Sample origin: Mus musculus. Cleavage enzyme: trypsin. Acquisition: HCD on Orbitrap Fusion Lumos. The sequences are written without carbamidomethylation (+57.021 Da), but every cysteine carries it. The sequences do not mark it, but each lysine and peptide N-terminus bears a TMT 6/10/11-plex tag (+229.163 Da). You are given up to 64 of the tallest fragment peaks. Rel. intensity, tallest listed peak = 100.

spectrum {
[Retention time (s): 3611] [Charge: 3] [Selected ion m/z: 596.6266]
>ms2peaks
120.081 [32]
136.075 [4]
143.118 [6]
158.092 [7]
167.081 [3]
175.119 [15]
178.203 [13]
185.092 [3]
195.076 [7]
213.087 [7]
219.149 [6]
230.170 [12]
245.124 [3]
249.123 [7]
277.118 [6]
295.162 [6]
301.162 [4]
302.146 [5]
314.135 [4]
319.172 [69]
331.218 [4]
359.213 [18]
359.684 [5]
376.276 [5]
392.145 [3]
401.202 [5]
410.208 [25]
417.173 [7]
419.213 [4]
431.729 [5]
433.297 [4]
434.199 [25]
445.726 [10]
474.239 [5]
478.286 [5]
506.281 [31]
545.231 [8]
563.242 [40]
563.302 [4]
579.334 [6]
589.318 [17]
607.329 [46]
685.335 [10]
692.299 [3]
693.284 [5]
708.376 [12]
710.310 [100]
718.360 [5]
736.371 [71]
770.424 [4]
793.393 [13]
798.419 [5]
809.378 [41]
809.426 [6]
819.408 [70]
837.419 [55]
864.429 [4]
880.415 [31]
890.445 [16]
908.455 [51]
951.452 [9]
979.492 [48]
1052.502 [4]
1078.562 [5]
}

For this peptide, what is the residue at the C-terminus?
Arginine (R).

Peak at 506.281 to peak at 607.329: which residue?
A gap of 101.048 fits threonine (T), residue mass 101.048.

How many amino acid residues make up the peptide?
14 residues.

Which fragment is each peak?
175.119: y1 +R
319.172: y3 +GS
434.199: y4 +D
563.242: y5 +E
710.310: y6 +F
809.378: y7 +V
880.415: y8 +A
951.452: y9 +A
1052.502: y10 +T
359.213: b1 +E
506.281: b2 +F
607.329: b3 +T
736.371: b4 +E
837.419: b5 +T
908.455: b6 +A
979.492: b7 +A
1078.562: b8 +V
158.092: y1-NH3
245.124: y2-NH3
301.162: y3-H2O
302.146: y3-NH3
417.173: y4-NH3
545.231: y5-H2O
692.299: y6-H2O
693.284: y6-NH3
589.318: b3-H2O
718.360: b4-H2O
819.408: b5-H2O
890.445: b6-H2O
331.218: a1
478.286: a2
579.334: a3
708.376: a4
809.426: a5
249.123: int. FT
277.118: int. FE
392.145: int. FED
120.081: imm F
230.170: tag ion

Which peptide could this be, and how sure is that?
EFTETAAVFEDGSR (confidence 0.99)

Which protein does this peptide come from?
Flavin-containing monooxygenase 5 (Fmo5, P97872), residues 306 to 319.

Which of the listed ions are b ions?
b1, b2, b3, b4, b5, b6, b7 and b8.

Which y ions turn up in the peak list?
y1, y3, y4, y5, y6, y7, y8, y9 and y10.